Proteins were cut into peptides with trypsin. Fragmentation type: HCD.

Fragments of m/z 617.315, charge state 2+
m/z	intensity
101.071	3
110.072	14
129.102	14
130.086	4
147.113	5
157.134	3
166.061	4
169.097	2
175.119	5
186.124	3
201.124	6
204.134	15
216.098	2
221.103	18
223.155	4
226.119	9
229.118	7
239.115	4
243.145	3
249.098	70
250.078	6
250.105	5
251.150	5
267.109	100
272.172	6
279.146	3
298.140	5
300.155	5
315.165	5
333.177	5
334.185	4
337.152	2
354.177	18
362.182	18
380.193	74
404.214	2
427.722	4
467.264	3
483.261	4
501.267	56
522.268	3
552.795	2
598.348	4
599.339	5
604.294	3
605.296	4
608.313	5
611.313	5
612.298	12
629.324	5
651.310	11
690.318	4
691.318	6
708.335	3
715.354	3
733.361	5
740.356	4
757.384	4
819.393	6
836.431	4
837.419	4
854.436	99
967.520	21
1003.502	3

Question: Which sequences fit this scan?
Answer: EHLPQQPAEGK
Reliability: confident

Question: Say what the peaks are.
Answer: 101.071 [imm Q], 110.072 [imm H], 129.102 [y1-18], 130.086 [y1-17], 147.113 [y1], 169.097 [int(PA)], 186.124 [y2-18], 204.134 [y2], 223.155 [int(HL-28)], 226.119 [int(PQ)], 239.115 [a2], 249.098 [b2-18], 251.150 [int(HL)], 267.109 [b2], 298.140 [int(PAE)], 315.165 [y6^2+], 333.177 [y3], 354.177 [int(PQQ)], 362.182 [b3-18], 380.193 [b3], 404.214 [y4], 427.722 [y8^2+], 467.264 [int(LPQQ)], 483.261 [y5-18], 501.267 [y5], 522.268 [int(PQQPA)], 552.795 [y10^2+], 608.313 [p-18^2+], 611.313 [y6-18], 612.298 [y6-17], 629.324 [y6], 651.310 [int(PQQPAE)], 715.354 [b6-18], 733.361 [b6], 740.356 [y7-17], 757.384 [y7], 836.431 [y8-18], 854.436 [y8], 967.520 [y9]